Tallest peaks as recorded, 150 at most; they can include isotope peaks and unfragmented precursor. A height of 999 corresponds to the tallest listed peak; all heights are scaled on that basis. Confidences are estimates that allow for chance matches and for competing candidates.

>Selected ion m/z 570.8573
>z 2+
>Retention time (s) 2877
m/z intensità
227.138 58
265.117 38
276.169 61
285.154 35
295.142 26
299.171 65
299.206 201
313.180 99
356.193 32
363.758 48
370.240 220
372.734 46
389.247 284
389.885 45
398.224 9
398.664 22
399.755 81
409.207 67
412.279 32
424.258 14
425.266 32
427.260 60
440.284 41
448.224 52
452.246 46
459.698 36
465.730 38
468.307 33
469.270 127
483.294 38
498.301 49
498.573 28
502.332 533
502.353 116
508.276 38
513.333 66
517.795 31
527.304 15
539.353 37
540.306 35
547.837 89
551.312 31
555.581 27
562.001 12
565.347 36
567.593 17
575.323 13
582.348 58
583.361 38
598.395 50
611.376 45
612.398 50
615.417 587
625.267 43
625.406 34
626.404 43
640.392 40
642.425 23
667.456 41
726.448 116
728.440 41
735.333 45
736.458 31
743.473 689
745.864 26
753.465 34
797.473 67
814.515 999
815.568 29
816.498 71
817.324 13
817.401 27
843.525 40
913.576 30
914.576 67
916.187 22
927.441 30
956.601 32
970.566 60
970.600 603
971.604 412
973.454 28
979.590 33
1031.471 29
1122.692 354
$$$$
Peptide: GIGVAQILLTR [99%]
Mods: none
Precursor mass error: -2.3 ppm
Protein: Glutamate 5-kinase (proB, B8GYI6)
Location: 104-114
Observed mass: 1139.700 Da
Termini: one end was not made by the enzyme
Residues whose order the peaks leave open: G1-I2, T10-R11
Peak identities: 276.169 [y2], 299.171 [internal-VAQ], 299.206 [y5-H2O++], 356.193 [internal-GVAQ], 389.247 [y3], 502.332 [y4], 598.395 [y5-NH3], 615.417 [y5], 726.448 [y6-NH3], 743.473 [y6], 797.473 [y7-NH3], 814.515 [y7], 913.576 [y8], 970.600 [y9], 971.604 [y9 isotope]

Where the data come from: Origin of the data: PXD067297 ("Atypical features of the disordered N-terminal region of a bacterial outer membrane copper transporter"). The biological source of the sample is Caulobacter vibrioides NA1000. Protein digestion was performed with trypsin. Instrument used: timsTOF Pro.